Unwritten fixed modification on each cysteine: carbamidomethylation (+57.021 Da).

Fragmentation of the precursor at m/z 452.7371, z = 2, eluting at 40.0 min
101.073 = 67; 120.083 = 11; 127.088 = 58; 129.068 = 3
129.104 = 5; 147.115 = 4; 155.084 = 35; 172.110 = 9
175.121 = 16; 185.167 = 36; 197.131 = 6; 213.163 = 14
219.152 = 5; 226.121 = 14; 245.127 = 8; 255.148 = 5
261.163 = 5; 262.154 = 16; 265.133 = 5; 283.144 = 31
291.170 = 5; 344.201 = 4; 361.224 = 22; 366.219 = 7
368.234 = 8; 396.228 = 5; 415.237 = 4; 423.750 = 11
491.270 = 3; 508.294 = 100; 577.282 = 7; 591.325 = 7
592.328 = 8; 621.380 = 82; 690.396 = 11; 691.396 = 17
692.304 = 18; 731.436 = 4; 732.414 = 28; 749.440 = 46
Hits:
1) VIDWTDR (0.90)
Mods: none; Error: +16.1 ppm; Share of listed intensity explained: 12%; Backbone bonds with an ion: 3 of 6; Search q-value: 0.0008; Protein's organism: Carnobacterium maltaromaticum; Precursor neutral mass: 903.460 Da
Assignments: 175.121 (y1) | 577.282 (y4) | 692.304 (y5) | 213.163 (b2) | 185.167 (a2)

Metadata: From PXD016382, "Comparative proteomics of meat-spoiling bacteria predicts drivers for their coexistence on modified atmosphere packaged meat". The digestion used trypsin. Tandem mass spectra were obtained on Q Exactive HF-X by means of HCD fragmentation.